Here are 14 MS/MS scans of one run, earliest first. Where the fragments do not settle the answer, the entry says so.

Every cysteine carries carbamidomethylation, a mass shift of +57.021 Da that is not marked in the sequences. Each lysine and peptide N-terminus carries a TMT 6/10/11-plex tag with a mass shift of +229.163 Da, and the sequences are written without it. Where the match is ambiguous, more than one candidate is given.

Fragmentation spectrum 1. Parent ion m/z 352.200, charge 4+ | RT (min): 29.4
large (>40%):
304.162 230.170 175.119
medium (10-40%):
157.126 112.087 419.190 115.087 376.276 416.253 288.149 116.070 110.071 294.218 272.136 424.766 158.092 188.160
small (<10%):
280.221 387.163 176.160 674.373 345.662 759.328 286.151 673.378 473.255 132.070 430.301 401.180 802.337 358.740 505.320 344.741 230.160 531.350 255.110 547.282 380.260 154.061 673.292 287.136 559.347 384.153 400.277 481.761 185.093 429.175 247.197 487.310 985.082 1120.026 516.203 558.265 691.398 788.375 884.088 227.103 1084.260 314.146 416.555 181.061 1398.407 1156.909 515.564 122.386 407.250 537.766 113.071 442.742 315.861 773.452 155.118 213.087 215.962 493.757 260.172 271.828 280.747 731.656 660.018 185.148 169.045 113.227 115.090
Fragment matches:
* 175.119 = y1 +R
* 304.162 = y2 +E
* 419.190 = y3 +D
* 288.149 = y4^2 +R
* 345.662 = y5^2 +D
* 294.218 = b1^2 +K
* 358.740 = b2^2 +E
* 416.253 = b3^2 +D
* 158.092 = y1-NH3
* 286.151 = y2-H2O
* 287.136 = y2-NH3
* 401.180 = y3-H2O
* 558.265 = y4-NH3
* 673.292 = y5-NH3
* 802.337 = y6-NH3
* 407.250 = b3-H2O^2
* 387.163 = int(DRD)
* 516.203 = int(EDRD)
* 112.087 = imm. R-NH3
* 230.170 = cleaved tag
Sequence: KEDRDER, probability 98%

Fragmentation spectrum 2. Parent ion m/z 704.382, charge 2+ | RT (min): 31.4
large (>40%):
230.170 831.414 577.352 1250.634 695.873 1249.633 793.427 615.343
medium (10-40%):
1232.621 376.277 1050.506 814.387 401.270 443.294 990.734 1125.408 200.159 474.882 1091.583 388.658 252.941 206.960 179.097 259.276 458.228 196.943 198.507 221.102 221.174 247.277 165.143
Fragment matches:
* 376.277 = y1 +K
* 577.352 = y4 +GGS
* 793.427 = y6 +TD
* 443.294 = b2 +GR
* 615.343 = b4 +GD
* 831.414 = b6 +TD
* 814.387 = b6-NH3
* 695.873 = parent-NH3^2
* 230.170 = cleaved tag
Sequence: GRGDTDGGSK, probability 65%

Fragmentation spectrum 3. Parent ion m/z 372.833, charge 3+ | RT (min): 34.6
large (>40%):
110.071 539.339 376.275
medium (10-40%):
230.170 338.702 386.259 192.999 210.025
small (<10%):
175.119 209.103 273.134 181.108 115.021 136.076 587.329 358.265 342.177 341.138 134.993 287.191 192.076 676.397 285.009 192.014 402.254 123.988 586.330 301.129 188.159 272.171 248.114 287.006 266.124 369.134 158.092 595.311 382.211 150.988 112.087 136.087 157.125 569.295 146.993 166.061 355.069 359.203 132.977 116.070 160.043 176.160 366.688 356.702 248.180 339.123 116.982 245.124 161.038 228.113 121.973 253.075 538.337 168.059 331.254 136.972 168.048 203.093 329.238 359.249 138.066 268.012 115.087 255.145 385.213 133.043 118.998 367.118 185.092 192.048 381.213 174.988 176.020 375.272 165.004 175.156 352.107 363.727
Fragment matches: no ion series assigned
Sequence: unidentified

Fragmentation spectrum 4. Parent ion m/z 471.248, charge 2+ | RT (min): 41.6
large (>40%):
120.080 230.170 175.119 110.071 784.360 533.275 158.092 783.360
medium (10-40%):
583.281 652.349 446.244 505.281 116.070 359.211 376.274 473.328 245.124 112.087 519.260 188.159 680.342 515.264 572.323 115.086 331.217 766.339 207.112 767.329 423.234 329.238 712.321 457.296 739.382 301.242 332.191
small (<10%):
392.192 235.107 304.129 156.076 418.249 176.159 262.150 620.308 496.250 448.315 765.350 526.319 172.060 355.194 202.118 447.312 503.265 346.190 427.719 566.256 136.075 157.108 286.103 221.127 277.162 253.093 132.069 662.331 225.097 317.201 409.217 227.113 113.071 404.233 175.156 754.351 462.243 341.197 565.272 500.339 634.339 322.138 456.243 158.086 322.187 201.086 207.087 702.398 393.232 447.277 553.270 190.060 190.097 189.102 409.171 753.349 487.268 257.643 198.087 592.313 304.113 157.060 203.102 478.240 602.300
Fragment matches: no ion series assigned
Sequence: unidentified

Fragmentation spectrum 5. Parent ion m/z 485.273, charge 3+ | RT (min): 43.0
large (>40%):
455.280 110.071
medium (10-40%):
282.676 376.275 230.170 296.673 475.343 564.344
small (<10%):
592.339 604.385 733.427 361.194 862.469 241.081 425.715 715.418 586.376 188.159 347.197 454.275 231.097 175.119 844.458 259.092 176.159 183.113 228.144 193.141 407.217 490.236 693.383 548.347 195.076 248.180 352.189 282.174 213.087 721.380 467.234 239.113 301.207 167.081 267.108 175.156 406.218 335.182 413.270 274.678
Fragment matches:
* 376.275 = y1 +K
* 475.343 = y2 +V
* 604.385 = y3 +E
* 301.207 = b1 +A
* 586.376 = y3-H2O
* 230.170 = cleaved tag
Sequence: AIECFEVK, probability 40%

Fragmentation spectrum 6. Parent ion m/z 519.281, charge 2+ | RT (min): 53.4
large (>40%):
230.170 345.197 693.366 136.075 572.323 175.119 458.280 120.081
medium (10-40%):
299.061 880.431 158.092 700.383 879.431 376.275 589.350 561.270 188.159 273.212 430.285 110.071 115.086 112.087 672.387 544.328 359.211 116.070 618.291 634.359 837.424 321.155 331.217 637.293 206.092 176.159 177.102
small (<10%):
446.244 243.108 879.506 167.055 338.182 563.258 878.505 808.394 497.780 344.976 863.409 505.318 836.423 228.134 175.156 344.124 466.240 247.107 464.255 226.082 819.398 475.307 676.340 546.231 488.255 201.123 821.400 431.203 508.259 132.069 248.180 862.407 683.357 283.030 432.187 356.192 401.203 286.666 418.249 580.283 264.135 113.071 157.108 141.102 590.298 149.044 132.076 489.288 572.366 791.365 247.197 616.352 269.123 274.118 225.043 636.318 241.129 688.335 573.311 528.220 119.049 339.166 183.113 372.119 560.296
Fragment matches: no ion series assigned
Sequence: not identified

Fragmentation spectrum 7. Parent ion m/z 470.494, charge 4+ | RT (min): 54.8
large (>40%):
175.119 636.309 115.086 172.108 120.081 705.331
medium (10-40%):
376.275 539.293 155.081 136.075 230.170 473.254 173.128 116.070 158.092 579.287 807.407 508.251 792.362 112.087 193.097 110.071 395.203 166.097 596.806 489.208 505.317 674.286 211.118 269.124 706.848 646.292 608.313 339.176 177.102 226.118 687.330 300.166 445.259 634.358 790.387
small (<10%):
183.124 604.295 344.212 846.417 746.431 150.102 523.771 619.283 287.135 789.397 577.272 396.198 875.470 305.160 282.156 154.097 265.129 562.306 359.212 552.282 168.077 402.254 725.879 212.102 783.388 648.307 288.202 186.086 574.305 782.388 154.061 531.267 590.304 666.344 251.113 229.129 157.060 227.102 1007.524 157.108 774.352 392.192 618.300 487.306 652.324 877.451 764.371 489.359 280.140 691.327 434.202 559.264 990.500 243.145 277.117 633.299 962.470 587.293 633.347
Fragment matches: no ion series assigned
Sequence: unknown

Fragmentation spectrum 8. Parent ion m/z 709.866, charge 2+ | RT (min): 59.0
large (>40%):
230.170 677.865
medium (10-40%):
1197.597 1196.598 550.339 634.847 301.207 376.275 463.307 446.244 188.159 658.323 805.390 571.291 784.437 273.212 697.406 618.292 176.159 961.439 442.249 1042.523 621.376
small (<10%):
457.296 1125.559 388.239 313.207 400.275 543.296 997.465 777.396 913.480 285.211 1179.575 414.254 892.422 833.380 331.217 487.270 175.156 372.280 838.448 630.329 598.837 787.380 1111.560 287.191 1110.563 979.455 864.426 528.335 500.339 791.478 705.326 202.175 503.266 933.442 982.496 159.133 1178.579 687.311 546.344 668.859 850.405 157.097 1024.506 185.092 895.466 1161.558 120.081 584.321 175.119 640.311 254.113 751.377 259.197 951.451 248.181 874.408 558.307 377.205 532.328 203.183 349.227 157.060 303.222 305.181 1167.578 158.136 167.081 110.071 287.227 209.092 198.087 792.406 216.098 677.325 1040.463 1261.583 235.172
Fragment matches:
* 376.275 = y1 +K
* 463.307 = y2 +S
* 550.339 = y3 +S
* 697.406 = y4 +F
* 784.437 = y5 +S
* 913.480 = y6 +E
* 1042.523 = y7 +E
* 377.205 = b1 +M(+15.99)
* 532.328 = y3-H2O
* 895.466 = y6-H2O
* 1024.506 = y7-H2O
* 442.249 = b2-CH4SO
* 571.291 = b3-CH4SO
* 658.323 = b4-CH4SO
* 805.390 = b5-CH4SO
* 892.422 = b6-CH4SO
* 979.455 = b7-CH4SO
* 677.865 = parent-CH4SO^2
* 120.081 = imm. F
* 230.170 = cleaved tag
Sequence: M(+15.99)EESFSSK, probability 98%

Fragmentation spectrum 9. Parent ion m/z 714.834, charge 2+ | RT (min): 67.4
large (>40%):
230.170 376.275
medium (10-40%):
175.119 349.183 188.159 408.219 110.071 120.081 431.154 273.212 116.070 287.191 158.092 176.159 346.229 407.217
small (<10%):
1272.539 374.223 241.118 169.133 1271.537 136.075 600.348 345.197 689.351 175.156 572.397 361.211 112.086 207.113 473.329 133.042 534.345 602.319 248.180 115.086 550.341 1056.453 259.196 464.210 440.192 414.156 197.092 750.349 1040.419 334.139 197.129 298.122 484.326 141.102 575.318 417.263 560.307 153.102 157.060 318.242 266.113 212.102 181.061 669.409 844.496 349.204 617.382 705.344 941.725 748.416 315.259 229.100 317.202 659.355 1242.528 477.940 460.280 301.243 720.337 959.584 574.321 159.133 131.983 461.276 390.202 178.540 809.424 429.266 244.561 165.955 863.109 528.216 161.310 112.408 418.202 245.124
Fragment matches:
* 175.119 = y1 +R
* 349.183 = y3 +SS
* 464.210 = y4 +D
* 287.191 = b1 +G
* 374.223 = b2 +S
* 602.319 = b4 +PM
* 689.351 = b5 +S
* 158.092 = y1-NH3
* 245.124 = y2-NH3
* 259.196 = a1
* 346.229 = a2
* 574.321 = a4
* 112.086 = imm. R-NH3
* 120.081 = imm. F
* 230.170 = cleaved tag
Sequence: GSPMSFEDSSR, probability 80%

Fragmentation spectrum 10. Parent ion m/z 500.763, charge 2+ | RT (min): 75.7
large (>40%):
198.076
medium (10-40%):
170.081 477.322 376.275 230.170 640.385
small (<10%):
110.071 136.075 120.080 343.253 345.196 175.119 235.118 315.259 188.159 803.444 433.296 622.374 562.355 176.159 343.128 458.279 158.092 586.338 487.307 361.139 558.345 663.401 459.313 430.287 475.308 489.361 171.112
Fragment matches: no ion series assigned
Sequence: not identified

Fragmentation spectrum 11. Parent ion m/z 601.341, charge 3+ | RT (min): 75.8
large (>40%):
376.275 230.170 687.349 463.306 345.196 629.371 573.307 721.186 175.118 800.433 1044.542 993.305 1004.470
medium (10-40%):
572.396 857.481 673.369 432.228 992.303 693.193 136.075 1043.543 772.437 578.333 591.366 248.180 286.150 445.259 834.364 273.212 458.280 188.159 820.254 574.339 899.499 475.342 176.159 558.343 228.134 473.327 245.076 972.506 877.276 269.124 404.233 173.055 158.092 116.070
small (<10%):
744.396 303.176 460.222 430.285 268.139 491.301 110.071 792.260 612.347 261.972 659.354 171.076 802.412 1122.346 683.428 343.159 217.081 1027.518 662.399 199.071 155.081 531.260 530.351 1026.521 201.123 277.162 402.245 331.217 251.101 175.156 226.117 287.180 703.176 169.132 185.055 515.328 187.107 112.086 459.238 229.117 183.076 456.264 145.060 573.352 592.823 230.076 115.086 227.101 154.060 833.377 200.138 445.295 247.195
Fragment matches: no ion series assigned
Sequence: unassigned

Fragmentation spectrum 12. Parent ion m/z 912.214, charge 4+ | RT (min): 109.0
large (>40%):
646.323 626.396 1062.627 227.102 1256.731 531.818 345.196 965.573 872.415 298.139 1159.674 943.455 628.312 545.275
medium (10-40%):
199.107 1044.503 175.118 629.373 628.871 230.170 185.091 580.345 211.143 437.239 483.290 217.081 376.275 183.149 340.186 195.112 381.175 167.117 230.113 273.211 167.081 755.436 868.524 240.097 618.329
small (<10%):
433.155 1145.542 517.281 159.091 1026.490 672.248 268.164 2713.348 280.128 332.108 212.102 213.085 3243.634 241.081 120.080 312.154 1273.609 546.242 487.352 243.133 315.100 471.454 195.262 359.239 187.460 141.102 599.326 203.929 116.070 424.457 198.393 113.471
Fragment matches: no ion series assigned
Sequence: no confident match

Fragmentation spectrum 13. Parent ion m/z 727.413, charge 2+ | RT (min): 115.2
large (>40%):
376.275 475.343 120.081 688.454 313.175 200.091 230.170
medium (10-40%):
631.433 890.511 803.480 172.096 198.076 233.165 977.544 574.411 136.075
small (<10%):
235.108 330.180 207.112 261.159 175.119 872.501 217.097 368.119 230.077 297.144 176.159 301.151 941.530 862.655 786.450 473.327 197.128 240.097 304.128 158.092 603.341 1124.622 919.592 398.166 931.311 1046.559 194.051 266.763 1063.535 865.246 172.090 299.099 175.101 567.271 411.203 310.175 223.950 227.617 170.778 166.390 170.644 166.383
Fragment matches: no ion series assigned
Sequence: unassigned

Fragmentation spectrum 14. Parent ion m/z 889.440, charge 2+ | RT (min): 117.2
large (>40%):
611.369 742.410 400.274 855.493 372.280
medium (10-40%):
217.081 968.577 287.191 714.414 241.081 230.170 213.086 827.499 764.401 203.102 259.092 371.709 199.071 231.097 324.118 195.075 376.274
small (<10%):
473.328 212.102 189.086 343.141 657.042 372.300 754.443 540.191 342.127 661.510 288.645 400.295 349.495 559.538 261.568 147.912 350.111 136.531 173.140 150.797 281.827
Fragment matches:
* 287.191 = b1 +G
* 400.274 = b2 +I
* 611.369 = b4 +PN
* 742.410 = b5 +M
* 855.493 = b6 +L
* 968.577 = b7 +L
* 217.081 = y2-H2O
* 372.280 = a2
* 714.414 = a5
* 827.499 = a6
* 203.102 = int(ET-CO)
* 212.102 = int(PN)
* 213.086 = int(ET-H2O)
* 231.097 = int(ET)
* 241.081 = int(EE-H2O)
* 259.092 = int(EE)
* 343.141 = int(PNM)
* 230.170 = cleaved tag
Sequence: GIPNMLLSEEETES, probability 80%

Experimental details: Sample organism: Homo sapiens. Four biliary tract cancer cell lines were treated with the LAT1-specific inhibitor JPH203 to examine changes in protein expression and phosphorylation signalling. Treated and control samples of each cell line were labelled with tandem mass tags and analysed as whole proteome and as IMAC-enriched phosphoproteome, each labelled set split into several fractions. Sample conditions: strain: KKU-213; material: biliary tract cancer cells; extract: whole proteome. Proteolytic enzyme: trypsin. Data were collected on Q Exactive.